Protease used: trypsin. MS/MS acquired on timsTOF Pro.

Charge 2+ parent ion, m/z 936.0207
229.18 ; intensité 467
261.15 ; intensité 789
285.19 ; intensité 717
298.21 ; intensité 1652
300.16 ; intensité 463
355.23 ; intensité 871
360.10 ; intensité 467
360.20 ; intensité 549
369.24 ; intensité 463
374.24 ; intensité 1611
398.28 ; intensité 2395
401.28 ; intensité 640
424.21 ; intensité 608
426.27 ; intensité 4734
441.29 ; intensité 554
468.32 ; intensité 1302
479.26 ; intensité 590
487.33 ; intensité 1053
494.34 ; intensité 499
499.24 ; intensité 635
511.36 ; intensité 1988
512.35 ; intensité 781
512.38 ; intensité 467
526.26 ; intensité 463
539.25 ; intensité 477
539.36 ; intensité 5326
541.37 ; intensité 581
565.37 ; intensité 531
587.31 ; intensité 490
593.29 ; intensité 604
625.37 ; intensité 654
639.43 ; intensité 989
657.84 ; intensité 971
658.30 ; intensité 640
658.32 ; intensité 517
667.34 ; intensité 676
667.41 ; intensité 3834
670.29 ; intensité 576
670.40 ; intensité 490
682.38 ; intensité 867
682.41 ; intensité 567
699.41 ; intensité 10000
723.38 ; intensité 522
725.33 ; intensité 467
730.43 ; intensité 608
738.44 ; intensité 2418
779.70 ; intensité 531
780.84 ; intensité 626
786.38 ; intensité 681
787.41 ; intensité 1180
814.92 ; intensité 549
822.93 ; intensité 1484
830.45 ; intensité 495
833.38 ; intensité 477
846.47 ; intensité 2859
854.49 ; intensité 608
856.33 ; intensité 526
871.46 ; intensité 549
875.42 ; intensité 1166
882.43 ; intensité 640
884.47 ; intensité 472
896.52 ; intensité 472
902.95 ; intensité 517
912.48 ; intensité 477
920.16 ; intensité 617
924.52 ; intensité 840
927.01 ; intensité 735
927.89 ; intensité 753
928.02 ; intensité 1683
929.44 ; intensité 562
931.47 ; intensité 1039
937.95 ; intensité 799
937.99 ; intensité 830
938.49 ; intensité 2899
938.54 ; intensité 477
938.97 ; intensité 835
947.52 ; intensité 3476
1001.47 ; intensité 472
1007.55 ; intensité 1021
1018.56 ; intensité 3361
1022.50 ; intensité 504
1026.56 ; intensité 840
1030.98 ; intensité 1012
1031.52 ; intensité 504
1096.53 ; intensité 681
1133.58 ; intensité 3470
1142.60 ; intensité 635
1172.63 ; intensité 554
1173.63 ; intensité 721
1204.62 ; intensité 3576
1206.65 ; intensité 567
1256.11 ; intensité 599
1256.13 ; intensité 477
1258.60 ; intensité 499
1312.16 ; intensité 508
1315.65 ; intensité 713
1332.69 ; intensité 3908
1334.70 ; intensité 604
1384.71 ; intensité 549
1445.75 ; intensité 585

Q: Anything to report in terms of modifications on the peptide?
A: The answer is no.

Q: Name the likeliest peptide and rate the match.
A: LLAAGIQADATFPDLLNK
Confidence: near certain
Competing matches: -

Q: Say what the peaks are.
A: 261.15 y2, 374.24 y3, 487.33 y4, 699.41 y6, 846.47 y7, 947.52 y8, 1018.56 y9, 1133.58 y10, 1204.62 y11, 1332.69 y12, 1445.75 y13, 723.38 y13^2, 787.41 y15^2, 822.93 y16^2, 298.21 b3, 369.24 b4, 426.27 b5, 539.36 b6, 667.41 b7, 738.44 b8, 924.52 b10, 1172.63 b12, 1384.71 b14, 682.38 y6-17, 1315.65 y12-17, 657.84 y12-18^2, 658.32 y12-17^2, 1007.55 b11-18, 511.36 a6, 896.52 a10, 927.01 prec-18^2, 1173.63 b12 13C

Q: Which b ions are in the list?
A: b3, b4, b5, b6, b7, b8, b10, b12 and b14.